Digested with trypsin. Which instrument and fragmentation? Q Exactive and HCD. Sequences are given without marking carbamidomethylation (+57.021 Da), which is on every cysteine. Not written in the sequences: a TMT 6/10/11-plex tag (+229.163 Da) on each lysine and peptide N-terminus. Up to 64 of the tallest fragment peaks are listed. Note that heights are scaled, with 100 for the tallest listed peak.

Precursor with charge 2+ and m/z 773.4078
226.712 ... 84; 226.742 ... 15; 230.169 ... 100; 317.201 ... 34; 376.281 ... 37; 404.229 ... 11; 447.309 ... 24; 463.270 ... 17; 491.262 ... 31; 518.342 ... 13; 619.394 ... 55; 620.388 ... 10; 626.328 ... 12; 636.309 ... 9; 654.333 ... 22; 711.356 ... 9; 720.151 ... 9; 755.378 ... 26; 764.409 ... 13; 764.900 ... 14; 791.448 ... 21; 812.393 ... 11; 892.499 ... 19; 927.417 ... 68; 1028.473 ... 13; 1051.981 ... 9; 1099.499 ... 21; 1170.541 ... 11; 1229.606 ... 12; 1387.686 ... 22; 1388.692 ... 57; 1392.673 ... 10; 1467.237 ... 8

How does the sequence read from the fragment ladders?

Taking the precursor at m/z 773.4078 with its charge of 2+, we get a neutral mass of 1544.801 Da.

The y ions, taken from the C-terminus, build up from water plus a proton (19.018):
y1 376.281: +357.263 = K(+229.16)
y2 447.309: +71.028 = A
y3 518.342: +71.033 = A
y4 619.394: +101.052 = T
y6 791.448: +172.054 = possibly D + G
y7 892.499: +101.051 = T
y 1229.606: +337.107 = a stretch that the mass alone does not identify
Last y ion to whole peptide (MH+): 316.20 = S with the terminal +229.16

b ladder from the N-terminus, baseline proton = 1.007:
b1 317.201: +316.194 = S with the terminal +229.16
b2 404.229: +87.028 = S
b3 491.262: +87.033 = S
b4 654.333: +163.071 = Y
b5 755.378: +101.045 = T
b6 812.393: +57.015 = G
b7 927.417: +115.024 = D
b8 1028.473: +101.056 = T
b9 1099.499: +71.026 = A
b10 1170.541: +71.042 = A
Remaining mass between the last b ion and MH+ - H2O: 357.26 = K(+229.16)

SSSYTGDTAAK matches; calculated mass 1544.809 Da.

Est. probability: 99%
Peak assignments: [(376.28, "y1"), (447.31, "y2"), (518.34, "y3"), (619.39, "y4"), (791.45, "y6"), (892.50, "y7"), (1229.61, "y10"), (317.20, "b1"), (404.23, "b2"), (491.26, "b3"), (654.33, "b4"), (755.38, "b5"), (812.39, "b6"), (927.42, "b7"), (1028.47, "b8"), (1099.50, "b9"), (1170.54, "b10"), (636.31, "b4-H2O"), (463.27, "a3"), (626.33, "a4"), (764.41, "precursor-H2O^2+"), (764.90, "precursor-NH3^2+"), (230.17, "tag ion"), (620.39, "y4 iso1")]